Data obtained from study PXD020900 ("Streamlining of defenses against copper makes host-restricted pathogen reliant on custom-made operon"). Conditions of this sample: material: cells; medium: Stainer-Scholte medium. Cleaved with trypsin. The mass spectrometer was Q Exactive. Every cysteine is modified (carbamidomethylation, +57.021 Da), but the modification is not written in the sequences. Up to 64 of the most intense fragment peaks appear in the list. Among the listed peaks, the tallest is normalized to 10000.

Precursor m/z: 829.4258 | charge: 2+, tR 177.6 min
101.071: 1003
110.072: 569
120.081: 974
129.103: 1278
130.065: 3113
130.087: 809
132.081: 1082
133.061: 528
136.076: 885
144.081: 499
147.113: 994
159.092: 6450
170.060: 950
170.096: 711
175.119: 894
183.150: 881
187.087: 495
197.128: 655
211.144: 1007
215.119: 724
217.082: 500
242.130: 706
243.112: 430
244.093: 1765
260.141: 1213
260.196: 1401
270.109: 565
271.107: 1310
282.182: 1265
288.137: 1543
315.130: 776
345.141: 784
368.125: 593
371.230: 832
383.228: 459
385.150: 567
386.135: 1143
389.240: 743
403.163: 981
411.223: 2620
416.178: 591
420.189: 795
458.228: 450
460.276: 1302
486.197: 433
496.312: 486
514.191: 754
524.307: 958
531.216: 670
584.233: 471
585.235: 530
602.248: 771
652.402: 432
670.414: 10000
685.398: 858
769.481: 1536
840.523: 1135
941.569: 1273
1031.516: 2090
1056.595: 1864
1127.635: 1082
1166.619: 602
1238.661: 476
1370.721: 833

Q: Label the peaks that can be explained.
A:
* 147.113 = y1 +K
* 260.196 = y2 +L
* 389.240 = y3 +E
* 460.276 = y4 +A
* 670.414 = y6 +PL
* 769.481 = y7 +V
* 840.523 = y8 +A
* 941.569 = y9 +T
* 1056.595 = y10 +D
* 1127.635 = y11 +A
* 1370.721 = y13 +DQ
* 288.137 = b2 +WT
* 403.163 = b3 +D
* 531.216 = b4 +Q
* 129.103 = y1-H2O
* 130.087 = y1-NH3
* 371.230 = y3-H2O
* 652.402 = y6-H2O
* 1238.661 = y12-NH3
* 385.150 = b3-H2O
* 514.191 = b4-NH3
* 585.235 = b5-NH3
* 260.141 = a2
* 183.150 = int(PL-CO)
* 197.128 = int(VP)
* 211.144 = int(PL)
* 217.082 = int(TD)
* 244.093 = int(DQ)
* 282.182 = int(PLA)
* 315.130 = int(DQA)
* 345.141 = int(TDQ)
* 411.223 = int(PLAE)
* 416.178 = int(TDQA)
* 524.307 = int(PLAEL)
* 101.071 = immonium Q
* 159.092 = immonium W

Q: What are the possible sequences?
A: WTDQADTAVPLAELK
Certainty: 0.99

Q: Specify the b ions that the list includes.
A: b2, b3 and b4.

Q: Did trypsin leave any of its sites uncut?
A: No missed sites.